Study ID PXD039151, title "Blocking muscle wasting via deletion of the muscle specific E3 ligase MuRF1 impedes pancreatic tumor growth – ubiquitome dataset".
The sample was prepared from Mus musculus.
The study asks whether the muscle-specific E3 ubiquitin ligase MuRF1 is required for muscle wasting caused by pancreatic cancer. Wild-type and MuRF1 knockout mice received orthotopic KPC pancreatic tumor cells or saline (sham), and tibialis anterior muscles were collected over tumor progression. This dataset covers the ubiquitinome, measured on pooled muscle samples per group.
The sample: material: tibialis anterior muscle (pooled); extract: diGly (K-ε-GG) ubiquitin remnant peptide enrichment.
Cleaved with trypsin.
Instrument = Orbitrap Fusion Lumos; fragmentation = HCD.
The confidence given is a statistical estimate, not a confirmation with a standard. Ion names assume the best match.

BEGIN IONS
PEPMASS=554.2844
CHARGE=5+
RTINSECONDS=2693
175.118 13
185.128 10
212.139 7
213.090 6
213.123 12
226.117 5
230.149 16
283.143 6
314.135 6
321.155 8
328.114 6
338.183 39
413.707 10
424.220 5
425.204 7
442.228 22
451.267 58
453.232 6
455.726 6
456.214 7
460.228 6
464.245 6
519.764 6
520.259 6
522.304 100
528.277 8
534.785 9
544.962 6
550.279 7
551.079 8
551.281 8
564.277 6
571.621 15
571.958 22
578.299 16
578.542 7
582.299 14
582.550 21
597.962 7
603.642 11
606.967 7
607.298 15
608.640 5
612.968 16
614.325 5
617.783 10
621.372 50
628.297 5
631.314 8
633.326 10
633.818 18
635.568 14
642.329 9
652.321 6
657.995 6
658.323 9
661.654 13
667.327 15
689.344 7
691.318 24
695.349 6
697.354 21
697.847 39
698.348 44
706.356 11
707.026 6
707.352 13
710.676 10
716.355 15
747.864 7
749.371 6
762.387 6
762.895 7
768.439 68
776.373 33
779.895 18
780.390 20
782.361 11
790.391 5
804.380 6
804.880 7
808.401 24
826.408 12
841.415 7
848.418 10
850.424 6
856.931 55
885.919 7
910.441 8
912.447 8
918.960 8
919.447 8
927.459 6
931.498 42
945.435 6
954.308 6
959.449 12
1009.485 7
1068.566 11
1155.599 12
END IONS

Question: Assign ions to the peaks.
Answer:
mz,ion
175.118,y1
338.183,y2
451.267,y3
522.304,y4
621.372,y5
768.439,y6
931.498,y7
1068.566,y8
534.785,y8(2+)
1155.599,y9
578.299,y9(2+)
642.329,y10(2+)
706.356,y11(2+)
779.895,y12(2+)
520.259,y12(3+)
808.401,y13(2+)
856.931,y14(2+)
571.621,y14(3+)
230.149,b2
442.228,b4
464.245,b8(2+)
528.277,b9(2+)
850.424,b15(2+)
918.960,b16(2+)
612.968,b16(3+)
667.327,b17(3+)
716.355,b18(3+)
749.371,b19(3+)
321.155,y2-NH3
633.326,y10-H2O(2+)
633.818,y10-NH3(2+)
697.354,y11-H2O(2+)
697.847,y11-NH3(2+)
848.418,y14-NH3(2+)
912.447,y15-NH3(2+)
212.139,b2-H2O
213.123,b2-NH3
424.220,b4-H2O
425.204,b4-NH3
782.361,b7-NH3
519.764,b9-NH3(2+)
841.415,b15-H2O(2+)
910.441,b16-NH3(2+)
185.128,internal-AL
226.117,internal-QP
314.135,internal-TPD
328.114,internal-PDD
698.348,internal-PDDKNK
571.958,y14(3+) M+1
780.390,y12(2+) M+1

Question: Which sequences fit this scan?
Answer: KTPDDKNKQPGFQQSHYFVALYR - secure, 99%